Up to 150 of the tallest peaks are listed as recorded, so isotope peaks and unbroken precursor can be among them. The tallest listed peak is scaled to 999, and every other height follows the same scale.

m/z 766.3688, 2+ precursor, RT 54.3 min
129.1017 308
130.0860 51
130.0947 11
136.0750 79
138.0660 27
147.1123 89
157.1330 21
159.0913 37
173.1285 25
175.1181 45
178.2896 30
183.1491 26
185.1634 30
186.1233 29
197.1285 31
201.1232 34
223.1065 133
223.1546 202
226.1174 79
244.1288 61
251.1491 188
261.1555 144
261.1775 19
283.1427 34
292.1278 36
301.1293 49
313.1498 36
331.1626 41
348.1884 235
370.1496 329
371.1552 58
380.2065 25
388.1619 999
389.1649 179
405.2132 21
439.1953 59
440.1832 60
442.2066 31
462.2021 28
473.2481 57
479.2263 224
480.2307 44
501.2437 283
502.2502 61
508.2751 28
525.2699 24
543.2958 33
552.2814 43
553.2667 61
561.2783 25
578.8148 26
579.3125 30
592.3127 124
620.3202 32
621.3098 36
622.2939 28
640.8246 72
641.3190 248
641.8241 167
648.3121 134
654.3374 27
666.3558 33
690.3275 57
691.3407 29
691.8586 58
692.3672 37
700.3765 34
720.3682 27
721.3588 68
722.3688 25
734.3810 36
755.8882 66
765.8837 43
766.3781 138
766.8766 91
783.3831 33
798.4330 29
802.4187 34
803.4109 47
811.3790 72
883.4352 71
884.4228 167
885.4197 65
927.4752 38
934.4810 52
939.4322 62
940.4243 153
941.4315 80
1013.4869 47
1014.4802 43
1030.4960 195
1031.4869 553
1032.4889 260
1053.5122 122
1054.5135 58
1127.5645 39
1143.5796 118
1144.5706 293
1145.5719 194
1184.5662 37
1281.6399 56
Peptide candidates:
1. SYHIFYQ[Deamidated]IMSNK (confidence 0.99)
PTMs: deamidation on Q7 | Error: +3.5 ppm | Backbone bonds with an ion: 10 of 11
Explained peaks:
129.1017 y1-H2O
130.0860 y1-NH3
136.0750 imm. Y
147.1123 y1
223.1065 a2
223.1546 internal HI-CO
244.1288 y2-NH3
251.1491 internal HI
261.1555 y2
301.1293 internal YH
331.1626 y3-NH3
348.1884 y3
370.1496 b3-H2O
371.1552 b3-H2O isotope
388.1619 b3
389.1649 b3 isotope
440.1832 internal FYQ[Deamidated]
462.2021 y4-NH3
473.2481 a4
479.2263 y4
480.2307 y4 isotope
501.2437 b4
502.2502 b4 isotope
553.2667 internal IFYQ[Deamidated]
561.2783 internal YHIF
592.3127 y5
620.3202 a5
641.3190 y10++
641.8241 y10++ isotope
648.3121 b5
721.3588 y6
722.3688 y6 isotope
783.3831 a6
811.3790 b6
884.4228 y7
885.4197 y7 isotope
940.4243 b7
941.4315 b7 isotope
1013.4869 y8-H2O
1031.4869 y8
1032.4889 y8 isotope
1053.5122 b8
1054.5135 b8 isotope
1127.5645 y9-NH3
1144.5706 y9
1145.5719 y9 isotope
1184.5662 b9
1281.6399 y10

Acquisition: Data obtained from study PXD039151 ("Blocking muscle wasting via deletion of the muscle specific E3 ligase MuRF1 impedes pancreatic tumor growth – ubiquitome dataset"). The sample was obtained from Mus musculus. Sample details: material: tibialis anterior muscle (pooled); extract: diGly (K-ε-GG) ubiquitin remnant peptide enrichment. The digestion used trypsin. Note that the data were acquired on Orbitrap Fusion Lumos with HCD fragmentation.